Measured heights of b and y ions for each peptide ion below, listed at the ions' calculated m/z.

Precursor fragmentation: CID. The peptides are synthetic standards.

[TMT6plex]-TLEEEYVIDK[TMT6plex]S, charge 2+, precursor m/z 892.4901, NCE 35
331.22 26 b1
444.30 9 b2
463.31 63 y2
573.34 23 b3
578.33 17 y3
606.32 3 y8++
670.84 6 y9++
691.42 23 y4
702.39 23 b4
727.38 34 y10++
790.49 31 y5
831.43 34 b5
839.97 100 b10++
953.55 20 y6
994.49 26 b6
1082.59 11 y7
1093.56 26 b7
1206.65 14 b8
1211.64 11 y8
1321.67 57 b9
1340.68 9 y9
1453.76 20 y10

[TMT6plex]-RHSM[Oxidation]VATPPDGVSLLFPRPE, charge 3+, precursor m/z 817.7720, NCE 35
428.74 3 b5++
464.26 9 b6++
498.27 16 y4
514.78 19 b7++
610.36 3 b3
611.83 6 b9++
615.33 3 y11++
645.34 22 y5
663.86 6 y12++
669.35 56 b10++
697.86 6 b11++
712.38 100 y13++
747.39 19 b12++
757.40 9 b4
758.42 28 y6
762.91 16 y14++
790.91 44 b13++
798.43 25 y15++
847.45 12 b14++
871.50 12 y7
903.99 12 b15++
927.50 6 b6
958.54 22 y8
964.99 9 y18++
977.52 16 b16++
1028.55 31 b7
1033.52 3 y19++
1057.60 3 y9
1104.10 6 b18++
1114.63 44 y10
1125.60 3 b8
1152.63 3 b19++
1229.65 3 y11
1326.71 12 y12
1423.76 19 y13

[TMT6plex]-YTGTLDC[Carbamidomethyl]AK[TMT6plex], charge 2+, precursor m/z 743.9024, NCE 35
376.28 16 y1
393.23 21 b1
447.31 7 y2
494.28 12 b2
551.30 7 b3
607.34 100 y3
652.35 14 b4
722.37 50 y4
765.43 9 b5
835.45 12 y5
880.46 88 b6
936.50 8 y6
993.52 23 y7
1040.49 7 b7
1094.57 33 y8
1111.53 9 b8

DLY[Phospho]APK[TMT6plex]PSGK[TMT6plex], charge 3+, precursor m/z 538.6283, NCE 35
217.15 2 y2++
229.12 6 b2
309.19 32 y4++
376.28 5 y1
433.30 8 y2
472.15 30 b3
487.82 11 y5++
499.25 100 b6++
520.33 13 y3
543.19 3 b4
547.78 2 b7++
571.87 29 y7++
591.29 2 b8++
617.38 84 y4
619.80 6 b9++
640.24 2 b5
693.38 61 y8++
997.50 12 b6

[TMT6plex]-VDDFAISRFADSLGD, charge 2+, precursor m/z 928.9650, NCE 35
329.24 3 b1
444.27 19 b2
559.29 50 b3
567.31 6 b8++
577.25 1 y6
640.85 3 b9++
676.36 5 b10++
706.36 7 b4
707.34 2 y13++
724.31 4 y7
733.88 100 b11++
777.40 29 b5
833.94 18 b13++
862.45 17 b14++
880.42 3 y8
890.48 14 b6
967.45 8 y9
977.51 3 b7
1080.53 4 y10
1133.62 2 b8
1151.57 5 y11
1280.68 4 b9
1298.64 43 y12
1413.66 15 y13
1528.69 6 y14

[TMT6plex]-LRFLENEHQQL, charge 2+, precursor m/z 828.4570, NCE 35
343.25 2 b1
384.69 1 y6++
444.78 3 b5++
449.21 1 y7++
499.36 8 b2
501.80 2 b6++
525.28 12 y4
566.32 10 b7++
634.85 30 b8++
646.42 4 b3
654.32 5 y5
657.33 5 y10++
698.88 55 b9++
759.51 6 b4
762.91 100 b10++
768.36 7 y6
888.55 15 b5
897.41 4 y7
1002.59 5 b6
1010.49 3 y8
1131.64 18 b7
1157.56 2 y9
1268.69 21 b8
1313.66 2 y10
1396.75 4 b9

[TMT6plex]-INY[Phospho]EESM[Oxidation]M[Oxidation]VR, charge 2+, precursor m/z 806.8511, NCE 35
274.19 5 y2
343.25 35 b1
421.22 11 y3
457.30 13 b2
568.26 6 y4
578.71 1 y8++
635.73 1 y9++
655.29 39 y5
700.33 17 b3
784.33 29 y6
829.37 40 b4
913.38 9 y7
958.41 100 b5
1045.44 12 b6
1156.41 9 y8
1192.48 15 b7
1270.45 34 y9
1339.51 8 b8
1438.58 27 b9

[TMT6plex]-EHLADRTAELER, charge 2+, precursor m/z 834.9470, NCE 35
304.16 1 y2
359.21 8 b1
417.25 17 y3
496.27 6 b2
546.29 2 y4
562.31 2 b8++
587.31 2 y10++
609.36 7 b3
617.33 5 y5
626.83 4 b9++
655.84 86 y11++
680.39 6 b4
683.37 5 b10++
718.37 22 y6
747.89 21 b11++
795.42 100 b5
874.47 51 y7
951.52 6 b6
989.50 1 y8
1052.57 2 b7
1060.54 1 y9
1123.61 2 b8
1173.62 1 y10
1252.65 24 b9
1310.68 6 y11
1365.73 3 b10
1494.78 42 b11